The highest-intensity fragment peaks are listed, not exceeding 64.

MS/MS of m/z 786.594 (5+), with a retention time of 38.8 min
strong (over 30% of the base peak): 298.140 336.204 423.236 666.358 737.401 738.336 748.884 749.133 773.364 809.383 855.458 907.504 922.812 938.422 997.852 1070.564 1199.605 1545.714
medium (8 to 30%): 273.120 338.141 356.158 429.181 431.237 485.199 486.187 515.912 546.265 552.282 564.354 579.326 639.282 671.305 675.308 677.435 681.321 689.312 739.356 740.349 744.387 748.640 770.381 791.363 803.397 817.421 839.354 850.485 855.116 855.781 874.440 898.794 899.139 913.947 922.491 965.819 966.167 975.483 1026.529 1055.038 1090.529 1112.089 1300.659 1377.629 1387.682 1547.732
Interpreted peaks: 431.24 [y4], 546.27 [y5], 675.31 [y6], 803.40 [y7], 874.44 [y8], 975.48 [y9], 1090.53 [y10], 1377.63 [y13], 689.31 [y13++], 1545.71 [y15], 773.36 [y15++], 515.91 [y15+++], 913.95 [y18++], 1026.53 [y20++], 1055.04 [y21++], 817.42 [y24+++], 855.12 [y25+++], 898.79 [y26+++], 922.49 [y27+++], 997.85 [y29+++], 336.20 [b3], 423.24 [b4], 552.28 [b5], 681.32 [b6], 738.34 [b7], 809.38 [b8], 938.42 [b9], 740.35 [b14++], 791.36 [b8-H2O], 298.14 [internal-AEP], 429.18 [internal-PEAM], 671.31 [internal-PEAMLE], 855.46 [y25+++ isotope]
Peptide: VHVSEEGAEPEAMLEVLGPKPALPAGTEDTAKEDAANR
Conf.: 99%
Modifications: none | Formula: C167H270N46O61S | Monoisotopic mass: 3927.9160 Da | Intensity explained: 50% | Bonds covered: 23 of 37 | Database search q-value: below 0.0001 | Source protein: Gelsolin (GSN, Q3SX14) | Position in protein: 207-244

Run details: The sample derives from Homo sapiens. Sample details: material: primary hepatic stellate cells; treatment: recombinant His-tagged TSG-6; time: 2 h; extract: anti-His tag co-immunoprecipitation. Peptides were produced with trypsin as the protease. Peptides were fragmented with HCD and the spectra were recorded on Orbitrap Fusion.